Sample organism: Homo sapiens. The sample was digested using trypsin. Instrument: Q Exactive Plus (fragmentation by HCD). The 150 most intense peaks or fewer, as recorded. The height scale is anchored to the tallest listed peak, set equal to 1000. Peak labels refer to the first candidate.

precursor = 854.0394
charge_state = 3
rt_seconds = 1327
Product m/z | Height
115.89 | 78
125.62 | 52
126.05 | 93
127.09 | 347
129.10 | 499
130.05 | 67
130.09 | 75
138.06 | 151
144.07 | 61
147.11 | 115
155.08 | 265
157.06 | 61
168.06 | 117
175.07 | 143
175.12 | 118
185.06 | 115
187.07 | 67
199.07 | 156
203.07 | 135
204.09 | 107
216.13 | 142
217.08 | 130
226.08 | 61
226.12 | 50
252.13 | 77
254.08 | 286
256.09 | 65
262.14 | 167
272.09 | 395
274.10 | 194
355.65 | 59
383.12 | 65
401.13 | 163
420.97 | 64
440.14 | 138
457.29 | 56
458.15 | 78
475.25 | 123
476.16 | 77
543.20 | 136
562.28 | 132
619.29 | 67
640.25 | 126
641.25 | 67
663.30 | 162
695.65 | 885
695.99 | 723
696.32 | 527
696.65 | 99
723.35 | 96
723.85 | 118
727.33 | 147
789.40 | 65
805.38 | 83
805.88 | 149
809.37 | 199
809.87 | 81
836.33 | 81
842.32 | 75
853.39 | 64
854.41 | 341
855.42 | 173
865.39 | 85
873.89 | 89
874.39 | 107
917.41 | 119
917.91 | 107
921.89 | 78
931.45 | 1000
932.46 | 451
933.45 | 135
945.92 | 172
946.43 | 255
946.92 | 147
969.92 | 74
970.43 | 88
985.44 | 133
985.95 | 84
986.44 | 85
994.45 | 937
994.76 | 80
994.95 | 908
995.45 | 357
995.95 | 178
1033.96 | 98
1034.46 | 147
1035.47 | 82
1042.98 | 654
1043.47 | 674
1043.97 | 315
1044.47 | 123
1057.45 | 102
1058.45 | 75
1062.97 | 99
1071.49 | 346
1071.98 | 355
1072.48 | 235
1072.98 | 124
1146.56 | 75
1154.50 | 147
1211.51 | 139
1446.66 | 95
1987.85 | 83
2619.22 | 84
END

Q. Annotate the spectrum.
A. y1 (147.11), y2 (262.14), y5 (475.25), y6 (562.28), y10 (931.45), y12 (1146.56), y16++ (723.35), y18++ (809.37), y19++ (873.89), y20++ (917.41), y21++ (945.92), y22++ (994.45), y23++ (1042.98), y24++ (1071.49), b2 (203.07), b5 (476.16), y1-H2O (129.10), y1-NH3 (130.09), y19-NH3++ (865.39), y22-H2O++ (985.44), y23-H2O++ (1033.96), y23-NH3++ (1034.46), y24-NH3++ (1062.97), b2-H2O (185.06), b3-H2O (272.09), b4-H2O (401.13), b5-H2O (458.15), a2 (175.07), int(GP-CO) (127.09), int(GP) (155.08), int(EG) (187.07), int(SE-H2O) (199.07), int(SK) (216.13), int(SE) (217.08), int(GPP) (252.13), int(SEG-H2O) (256.09), int(SEG) (274.10), int(PGSEGD) (543.20), y16++ isotope (723.85), y18++ isotope (809.87), y19++ isotope (874.39), y20++ isotope (917.91), y10 isotope (932.46), y21++ isotope (946.43), y21++ 2nd isotope (946.92), y22++ isotope (994.95), y22++ 2nd isotope (995.45), y22++ 3rd isotope (995.95), y23++ isotope (1043.47), y23++ 2nd isotope (1043.97), y23++ 3rd isotope (1044.47), y24++ isotope (1071.98), y24++ 2nd isotope (1072.48), y24++ 3rd isotope (1072.98)

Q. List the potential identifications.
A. DSSEGPPGSEGDGGGQSKPSNASGGVDK (firm)

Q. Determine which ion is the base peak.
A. The peak at m/z 931.45 comes from y10, that is, the last 10 residues (PSNASGGVDK), charge 1+.